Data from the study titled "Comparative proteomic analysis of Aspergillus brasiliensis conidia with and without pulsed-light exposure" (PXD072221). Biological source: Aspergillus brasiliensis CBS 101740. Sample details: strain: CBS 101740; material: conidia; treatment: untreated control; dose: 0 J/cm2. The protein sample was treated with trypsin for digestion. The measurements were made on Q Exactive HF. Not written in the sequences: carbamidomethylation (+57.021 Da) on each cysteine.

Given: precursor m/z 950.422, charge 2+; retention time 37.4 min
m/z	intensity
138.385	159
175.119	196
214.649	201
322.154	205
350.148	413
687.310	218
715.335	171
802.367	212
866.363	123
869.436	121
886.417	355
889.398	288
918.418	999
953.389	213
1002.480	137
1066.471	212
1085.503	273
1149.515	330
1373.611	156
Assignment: YWLSHM(+15.99)LSSPM(+15.99)ASSDR - 90%
PTMs: oxidation on M6 and oxidation on M11
Bonds covered: 6 of 15
Peak labels: {"175.119": "y(1)", "322.154": "a(2)", "350.148": "b(2)", "687.310": "b(5)", "715.335": "y(7)-CH4SO", "802.367": "y(8)-CH4SO", "866.363": "y(8)", "889.398": "y(9)-CH4SO", "918.418": "prec-CH4SO(2+)", "953.389": "y(9)", "1002.480": "y(10)-CH4SO", "1066.471": "y(10)", "1149.515": "y(11)-CH4SO", "1373.611": "y(13)-CH4SO"}